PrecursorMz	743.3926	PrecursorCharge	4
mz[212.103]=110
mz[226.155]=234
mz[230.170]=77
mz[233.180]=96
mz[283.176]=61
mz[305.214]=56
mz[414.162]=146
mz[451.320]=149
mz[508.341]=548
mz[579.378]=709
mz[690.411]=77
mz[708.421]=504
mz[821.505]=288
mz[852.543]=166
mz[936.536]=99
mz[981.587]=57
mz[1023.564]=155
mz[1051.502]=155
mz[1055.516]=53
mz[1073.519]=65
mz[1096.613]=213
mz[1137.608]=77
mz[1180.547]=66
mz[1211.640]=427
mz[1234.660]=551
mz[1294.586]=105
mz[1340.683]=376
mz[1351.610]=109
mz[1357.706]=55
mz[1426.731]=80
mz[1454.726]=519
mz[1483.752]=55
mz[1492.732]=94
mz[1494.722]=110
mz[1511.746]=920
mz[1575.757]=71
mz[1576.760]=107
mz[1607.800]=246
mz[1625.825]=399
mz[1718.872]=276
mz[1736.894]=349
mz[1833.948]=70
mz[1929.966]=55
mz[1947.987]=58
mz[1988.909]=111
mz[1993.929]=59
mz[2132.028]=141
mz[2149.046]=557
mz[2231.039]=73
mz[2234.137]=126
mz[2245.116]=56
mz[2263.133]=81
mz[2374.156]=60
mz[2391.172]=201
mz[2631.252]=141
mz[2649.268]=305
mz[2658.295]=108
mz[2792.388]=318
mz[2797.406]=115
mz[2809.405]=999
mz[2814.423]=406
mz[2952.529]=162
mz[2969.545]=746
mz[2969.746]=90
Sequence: K[TMTpro]DEDDENGPK[TMTpro]PNSDLEAGK[TMTpro] - 0.55; alternatively [TMTpro]-KDEDDENGPK[TMTpro]PNSDLEAGK[TMTpro] - 0.45
Neutral mass: 2969.541 Da
Fragment assignments (best match):
305.214 → whole tag
414.162 → internal-PNSD
451.320 → y1
508.341 → y2
579.378 → y3
690.411 → y4-H2O
708.421 → y4
821.505 → y5
936.536 → y6
1023.564 → y7
1137.608 → y8
1234.660 → y9
1718.872 → b10-H2O
1736.894 → b10
1833.948 → b11
1929.966 → b12-H2O
1947.987 → b12
2132.028 → b14-H2O
2245.116 → b15-H2O
2263.133 → b15
2374.156 → b16-H2O

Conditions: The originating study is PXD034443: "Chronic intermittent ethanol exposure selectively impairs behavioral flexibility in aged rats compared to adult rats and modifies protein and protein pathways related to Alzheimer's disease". Taxon: Rattus norvegicus. Sample details: material: hippocampus; time: young adult (8 weeks old at start); tmt mix: ethanol gavage and water gavage rats; fraction: 15. For digestion, trypsin was used. Instrument | Q Exactive HF.